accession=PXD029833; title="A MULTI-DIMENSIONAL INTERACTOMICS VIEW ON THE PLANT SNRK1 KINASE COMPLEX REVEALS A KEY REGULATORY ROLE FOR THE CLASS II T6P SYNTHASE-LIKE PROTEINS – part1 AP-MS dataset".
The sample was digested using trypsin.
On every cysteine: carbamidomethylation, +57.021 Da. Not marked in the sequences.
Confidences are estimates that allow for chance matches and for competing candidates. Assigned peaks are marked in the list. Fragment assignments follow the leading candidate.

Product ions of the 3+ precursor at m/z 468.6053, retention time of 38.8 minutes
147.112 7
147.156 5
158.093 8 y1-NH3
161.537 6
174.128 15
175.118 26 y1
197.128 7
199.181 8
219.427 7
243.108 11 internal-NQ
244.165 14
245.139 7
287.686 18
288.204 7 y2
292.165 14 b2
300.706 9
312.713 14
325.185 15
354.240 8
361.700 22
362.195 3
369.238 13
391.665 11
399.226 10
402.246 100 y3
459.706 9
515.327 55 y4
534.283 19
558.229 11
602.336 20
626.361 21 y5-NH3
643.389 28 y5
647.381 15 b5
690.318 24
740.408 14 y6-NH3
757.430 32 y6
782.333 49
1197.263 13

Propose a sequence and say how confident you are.
YKELINQLNIR (99%)

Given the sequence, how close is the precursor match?
Expected m/z 468.6050; deviation +0.6 ppm.

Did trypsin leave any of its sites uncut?
Yes; the enzyme missed 1, after K2.

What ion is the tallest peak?
mz=402.246; ion=y3; description=the last 3 residues (NIR), charge 1+

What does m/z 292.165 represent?
At m/z 292.165: b2, corresponding to the first 2 residues (YK), charge 1+.